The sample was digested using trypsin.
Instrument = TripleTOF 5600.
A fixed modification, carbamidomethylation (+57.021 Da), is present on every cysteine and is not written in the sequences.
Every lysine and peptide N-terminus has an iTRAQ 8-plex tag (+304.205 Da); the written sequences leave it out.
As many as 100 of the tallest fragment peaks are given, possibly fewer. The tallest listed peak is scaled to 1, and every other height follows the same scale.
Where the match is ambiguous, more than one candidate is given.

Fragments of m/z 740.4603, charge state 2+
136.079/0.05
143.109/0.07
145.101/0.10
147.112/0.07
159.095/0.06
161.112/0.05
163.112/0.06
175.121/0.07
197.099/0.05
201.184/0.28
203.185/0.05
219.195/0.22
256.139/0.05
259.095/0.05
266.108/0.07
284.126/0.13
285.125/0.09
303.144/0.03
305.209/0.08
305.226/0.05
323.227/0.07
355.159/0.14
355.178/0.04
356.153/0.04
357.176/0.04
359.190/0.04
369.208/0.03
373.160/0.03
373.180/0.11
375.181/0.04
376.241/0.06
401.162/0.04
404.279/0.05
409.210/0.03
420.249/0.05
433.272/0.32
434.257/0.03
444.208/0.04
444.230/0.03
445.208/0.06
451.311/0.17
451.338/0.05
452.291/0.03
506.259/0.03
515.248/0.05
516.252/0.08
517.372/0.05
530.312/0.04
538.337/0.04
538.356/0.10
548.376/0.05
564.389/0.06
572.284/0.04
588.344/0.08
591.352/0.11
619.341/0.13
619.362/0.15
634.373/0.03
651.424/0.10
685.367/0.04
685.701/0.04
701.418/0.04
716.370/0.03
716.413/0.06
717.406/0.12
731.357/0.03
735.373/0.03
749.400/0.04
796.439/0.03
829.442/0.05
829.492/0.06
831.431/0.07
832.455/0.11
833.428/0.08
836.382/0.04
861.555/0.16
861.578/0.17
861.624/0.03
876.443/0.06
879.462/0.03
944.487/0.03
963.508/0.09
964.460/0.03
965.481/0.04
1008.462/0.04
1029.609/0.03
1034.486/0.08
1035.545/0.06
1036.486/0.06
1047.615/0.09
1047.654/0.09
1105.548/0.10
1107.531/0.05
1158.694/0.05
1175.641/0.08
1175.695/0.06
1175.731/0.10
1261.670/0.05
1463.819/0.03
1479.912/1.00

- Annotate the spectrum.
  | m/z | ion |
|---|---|
| 451.311 | y1 +K |
| 538.356 | y2 +S |
| 651.424 | y3 +I |
| 861.578 | y5 +PL |
| 1047.654 | y6 +W |
| 433.272 | b1 +Q |
| 619.341 | b2 +W |
| 716.413 | b3 +P |
| 829.492 | b4 +L |
| 1029.609 | b6 +IS |
| 591.352 | a2 |
| 1479.912 | precursor |

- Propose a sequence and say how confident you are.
  - QWPLISK (confidence 98%)

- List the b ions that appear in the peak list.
  b1, b2, b3, b4 and b6.